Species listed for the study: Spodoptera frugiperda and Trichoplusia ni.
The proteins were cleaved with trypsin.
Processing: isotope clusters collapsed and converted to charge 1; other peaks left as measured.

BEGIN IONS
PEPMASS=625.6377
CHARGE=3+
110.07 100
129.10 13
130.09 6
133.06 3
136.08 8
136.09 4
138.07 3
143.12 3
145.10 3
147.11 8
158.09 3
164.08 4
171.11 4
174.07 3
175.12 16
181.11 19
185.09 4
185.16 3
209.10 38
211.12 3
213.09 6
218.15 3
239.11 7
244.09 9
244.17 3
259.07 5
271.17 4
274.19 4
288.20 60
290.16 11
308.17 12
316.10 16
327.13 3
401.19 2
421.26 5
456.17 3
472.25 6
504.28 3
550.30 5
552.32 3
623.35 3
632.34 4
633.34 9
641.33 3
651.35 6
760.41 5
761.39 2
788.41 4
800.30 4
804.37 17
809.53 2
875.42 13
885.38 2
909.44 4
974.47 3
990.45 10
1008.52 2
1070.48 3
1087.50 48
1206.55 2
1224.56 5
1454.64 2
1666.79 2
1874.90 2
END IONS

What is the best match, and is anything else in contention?
HAVIETHPDNEQTDLR (99%)

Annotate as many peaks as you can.
ion	m/z
y1	175.12
y2	288.20
y4	504.28
y5	632.34
y7	875.42
y8	990.45
y9	1087.50
y10	1224.56
y12	1454.64
y14	1666.79
b2	209.10
b3	308.17
b4	421.26
b5	550.30
b6	651.35
b7	788.41
y1-NH3	158.09
y2-NH3	271.17
y9-NH3	1070.48
y10-H2O	1206.55
b3-H2O	290.16
b6-H2O	633.34
a2	181.11
a6	623.35
a7	760.41
precursor	1874.90
internal AV-CO	143.12
internal AV	171.11
internal PD-CO	185.09
internal TH-CO	211.12
internal PD	213.09
internal TH	239.11
internal NE	244.09
internal PDN	327.13
internal PDNE	456.17
H immonium	110.07

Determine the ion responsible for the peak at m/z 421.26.
The ion b4 gives the peak at m/z 421.26; it corresponds to the first 4 residues (HAVI), charge 1+.

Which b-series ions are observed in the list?
b2, b3, b4, b5, b6 and b7.